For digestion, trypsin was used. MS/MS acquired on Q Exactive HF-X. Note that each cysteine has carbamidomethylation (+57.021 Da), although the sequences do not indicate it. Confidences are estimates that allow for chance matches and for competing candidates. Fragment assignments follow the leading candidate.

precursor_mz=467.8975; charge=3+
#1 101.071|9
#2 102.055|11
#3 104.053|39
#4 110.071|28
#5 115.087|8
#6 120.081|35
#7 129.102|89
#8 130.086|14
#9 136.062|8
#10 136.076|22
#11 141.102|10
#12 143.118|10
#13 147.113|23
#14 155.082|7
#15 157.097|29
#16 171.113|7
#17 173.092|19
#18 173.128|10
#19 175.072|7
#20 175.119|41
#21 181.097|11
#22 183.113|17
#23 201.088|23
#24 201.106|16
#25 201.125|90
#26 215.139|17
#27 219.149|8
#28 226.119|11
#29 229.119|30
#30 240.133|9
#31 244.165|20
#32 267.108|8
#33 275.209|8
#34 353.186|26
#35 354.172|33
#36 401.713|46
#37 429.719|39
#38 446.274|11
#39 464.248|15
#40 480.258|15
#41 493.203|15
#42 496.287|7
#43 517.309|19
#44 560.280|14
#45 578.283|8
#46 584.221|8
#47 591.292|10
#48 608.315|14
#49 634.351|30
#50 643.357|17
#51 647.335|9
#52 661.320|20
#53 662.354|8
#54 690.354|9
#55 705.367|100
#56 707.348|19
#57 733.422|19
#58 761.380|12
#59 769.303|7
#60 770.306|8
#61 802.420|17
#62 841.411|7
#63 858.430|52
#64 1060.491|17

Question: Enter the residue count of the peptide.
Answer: 12 residues in total.

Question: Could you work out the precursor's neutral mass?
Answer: The calculation (m/z − 1.00728) × 3 returns 1400.671 Da.

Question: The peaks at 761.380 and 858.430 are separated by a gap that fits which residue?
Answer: The difference is 97.050, which corresponds to proline (P), residue mass 97.053.

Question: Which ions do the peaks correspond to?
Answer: y1 (147.113) | y2 (275.209) | y5 (647.335) | y6 (761.380) | y7 (858.430) | y7++ (429.719) | y9 (1060.491) | b2 (229.119) | y1-H2O (129.102) | y1-NH3 (130.086) | y7-NH3 (841.411) | y10-H2O++ (578.283) | a2 (201.125) | immonium E (102.055)

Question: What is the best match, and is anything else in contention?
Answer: IDISDPNNEEKK
Estimated confidence: very high, 99%

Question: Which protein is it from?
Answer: Uncharacterized protein (DPMN_013181, A0A9D4N6X1, Dreissena polymorpha), residues 22 to 33.

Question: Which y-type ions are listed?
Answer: y1, y2, y5, y6, y7 and y9.